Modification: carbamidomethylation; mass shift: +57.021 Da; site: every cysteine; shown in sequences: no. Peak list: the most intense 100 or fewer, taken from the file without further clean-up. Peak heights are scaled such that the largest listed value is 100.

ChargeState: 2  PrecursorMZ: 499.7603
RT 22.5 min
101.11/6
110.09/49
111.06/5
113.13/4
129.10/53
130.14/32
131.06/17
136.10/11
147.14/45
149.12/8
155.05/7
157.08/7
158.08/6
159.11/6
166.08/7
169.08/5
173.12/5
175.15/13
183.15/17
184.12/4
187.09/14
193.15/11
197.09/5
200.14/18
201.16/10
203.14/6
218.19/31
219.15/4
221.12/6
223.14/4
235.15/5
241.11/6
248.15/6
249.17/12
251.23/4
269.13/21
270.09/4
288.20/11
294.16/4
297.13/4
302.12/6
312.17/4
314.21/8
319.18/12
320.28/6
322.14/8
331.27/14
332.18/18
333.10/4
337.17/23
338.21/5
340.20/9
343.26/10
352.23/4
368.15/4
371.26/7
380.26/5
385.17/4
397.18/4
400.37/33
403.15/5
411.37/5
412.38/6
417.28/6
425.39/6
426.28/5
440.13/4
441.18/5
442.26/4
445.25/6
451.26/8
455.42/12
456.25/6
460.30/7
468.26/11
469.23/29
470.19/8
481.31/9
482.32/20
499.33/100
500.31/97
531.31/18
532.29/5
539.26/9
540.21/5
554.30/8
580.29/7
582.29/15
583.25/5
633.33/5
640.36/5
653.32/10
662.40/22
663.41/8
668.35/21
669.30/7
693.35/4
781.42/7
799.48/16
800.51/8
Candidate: AQHMAEIAK [0.99]
Modified residues: none | Precursor error: +4.5 ppm | Intensity explained: 38% | Cleavages seen: 7 of 8 | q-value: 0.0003 | Neutral mass: 997.506 Da
Assigned peaks: 110.09 [H immonium], 129.10 [y1-H2O], 147.14 [y1], 183.15 [b2-NH3], 200.14 [b2], 218.19 [y2], 314.21 [y3-NH3], 319.18 [b3-H2O], 331.27 [y3], 332.18 [y6++], 337.17 [b3], 400.37 [y7++], 451.26 [b4-NH3], 460.30 [y4], 468.26 [b4], 531.31 [y5], 532.29 [y5 M+1], 539.26 [b5], 662.40 [y6], 663.41 [y6 M+1], 668.35 [b6], 669.30 [b6 M+1], 781.42 [b7], 799.48 [y7], 800.51 [y7 M+1]

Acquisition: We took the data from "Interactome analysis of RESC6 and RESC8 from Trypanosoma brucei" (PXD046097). The material is from Trypanosoma brucei. Experimental condition: strain: procyclic form 29-13; material: mitochondrial extract; extract: streptavidin pulldown of biotinylated proteins; genotype: RESC6-TurboID, RESC14 RNAi. Protease for the digest: trypsin. How were the spectra acquired? On Orbitrap Fusion Lumos, using HCD. The fragment scans are low resolution (about ±0.5 m/z).